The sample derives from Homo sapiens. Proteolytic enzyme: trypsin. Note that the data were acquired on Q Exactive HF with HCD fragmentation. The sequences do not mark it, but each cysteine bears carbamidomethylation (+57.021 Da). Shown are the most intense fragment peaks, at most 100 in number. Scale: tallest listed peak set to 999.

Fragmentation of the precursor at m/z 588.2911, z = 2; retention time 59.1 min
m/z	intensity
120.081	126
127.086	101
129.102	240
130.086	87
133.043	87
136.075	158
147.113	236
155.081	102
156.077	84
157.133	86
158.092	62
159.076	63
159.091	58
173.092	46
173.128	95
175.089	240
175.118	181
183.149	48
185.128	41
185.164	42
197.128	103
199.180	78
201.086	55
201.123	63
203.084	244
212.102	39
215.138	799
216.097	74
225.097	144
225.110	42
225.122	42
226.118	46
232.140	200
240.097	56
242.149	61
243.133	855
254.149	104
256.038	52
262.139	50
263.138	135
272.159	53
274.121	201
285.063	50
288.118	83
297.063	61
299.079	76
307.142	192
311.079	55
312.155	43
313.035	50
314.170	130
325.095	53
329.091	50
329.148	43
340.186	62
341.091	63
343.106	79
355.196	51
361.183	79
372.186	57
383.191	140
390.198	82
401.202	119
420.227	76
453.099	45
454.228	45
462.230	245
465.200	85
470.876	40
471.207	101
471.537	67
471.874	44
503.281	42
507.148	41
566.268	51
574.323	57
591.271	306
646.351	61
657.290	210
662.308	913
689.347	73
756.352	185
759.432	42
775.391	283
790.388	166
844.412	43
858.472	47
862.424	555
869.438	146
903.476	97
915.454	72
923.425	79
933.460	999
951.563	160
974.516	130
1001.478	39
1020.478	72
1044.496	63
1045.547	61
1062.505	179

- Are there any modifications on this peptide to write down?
  No.

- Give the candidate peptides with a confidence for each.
  #1 LEASLAETEGR	probable, 90%

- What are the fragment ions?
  [(175.118, "y1"), (232.140, "y2"), (361.183, "y3"), (462.230, "y4"), (591.271, "y5"), (662.308, "y6"), (775.391, "y7"), (862.424, "y8"), (933.460, "y9"), (1062.505, "y10"), (243.133, "b2"), (314.170, "b3"), (401.202, "b4"), (1001.478, "b10"), (158.092, "y1-NH3"), (844.412, "y8-H2O"), (915.454, "y9-H2O"), (1044.496, "y10-H2O"), (225.122, "b2-H2O"), (383.191, "b4-H2O"), (215.138, "a2"), (157.133, "LA-CO internal"), (159.076, "AS internal"), (173.092, "EA-CO internal"), (173.128, "SL-CO internal"), (185.128, "LA internal"), (201.086, "EA internal"), (201.123, "SL internal"), (254.149, "ASL-H2O internal"), (272.159, "ASL internal"), (288.118, "EAS internal")]